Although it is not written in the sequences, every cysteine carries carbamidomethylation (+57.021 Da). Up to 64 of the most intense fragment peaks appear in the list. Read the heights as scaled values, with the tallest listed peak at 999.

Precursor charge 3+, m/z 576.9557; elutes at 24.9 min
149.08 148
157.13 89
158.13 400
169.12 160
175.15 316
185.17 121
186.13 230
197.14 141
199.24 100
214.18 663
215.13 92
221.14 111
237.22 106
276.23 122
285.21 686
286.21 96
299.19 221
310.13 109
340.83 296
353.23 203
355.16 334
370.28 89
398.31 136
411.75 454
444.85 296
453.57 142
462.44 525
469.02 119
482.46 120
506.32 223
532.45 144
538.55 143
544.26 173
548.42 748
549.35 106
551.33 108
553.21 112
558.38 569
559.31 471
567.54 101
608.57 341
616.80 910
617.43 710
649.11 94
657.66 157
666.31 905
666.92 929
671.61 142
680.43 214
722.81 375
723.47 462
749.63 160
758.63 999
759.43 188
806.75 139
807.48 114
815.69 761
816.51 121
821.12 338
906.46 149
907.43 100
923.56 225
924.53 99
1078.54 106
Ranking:
1. VNAIVHGDQDEYGRR: 99%
Chemical formula: C72H113N25O25
Theoretical neutral mass: 1727.8339 Da
Explained intensity: 52%
Bonds covered: 11 of 14
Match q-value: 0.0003
Source protein: Uncharacterized protein (Tb07.28B13.550, Q57WG6)
Location: 404-418
Taxon: Trypanosoma brucei
Observed mass: 1727.845 Da
Order not fixed by the main ion series: G7-D8, Q9-D10, G13-R14
Interpreted peaks: 175.15 y1 +R; 551.33 y4 +YGR; 276.23 y4²⁺; 680.43 y5 +E; 923.56 y7 +QD; 462.44 y7²⁺; 548.42 y9²⁺ +GD; 616.80 y10²⁺ +H; 411.75 y10³⁺; 666.31 y11²⁺ +V; 444.85 y11³⁺; 722.81 y12²⁺ +I; 482.46 y12³⁺; 758.63 y13²⁺ +A; 815.69 y14²⁺ +N; 544.26 y14³⁺; 214.18 b2 +VN; 285.21 b3 +A; 398.31 b4 +I; 671.61 b12²⁺; 157.13 y1-H2O; 197.14 b2-NH3; 186.13 a2; 370.28 y3-H2O or a4; 924.53 y7 isotope

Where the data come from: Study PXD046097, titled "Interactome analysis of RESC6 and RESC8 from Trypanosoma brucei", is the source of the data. The analysed material came from Trypanosoma brucei. The study asks how the organizer protein RESC14 shapes protein interactions within the RNA editing substrate binding complex in Trypanosoma brucei mitochondria. RESC6 and RESC8 were TurboID-tagged in a RESC14 RNAi background, biotinylated mitochondrial proteins were pulled down with streptavidin, and the parental 29-13 cells served as the negative control. Sample details: strain: procyclic form 29-13; material: mitochondrial extract; extract: streptavidin pulldown of biotinylated proteins; genotype: RESC6-TurboID, RESC14 RNAi. Protein digestion was performed with trypsin. Tandem mass spectra were obtained on Orbitrap Fusion Lumos by means of HCD fragmentation. Fragment tolerance: 0.5 m/z.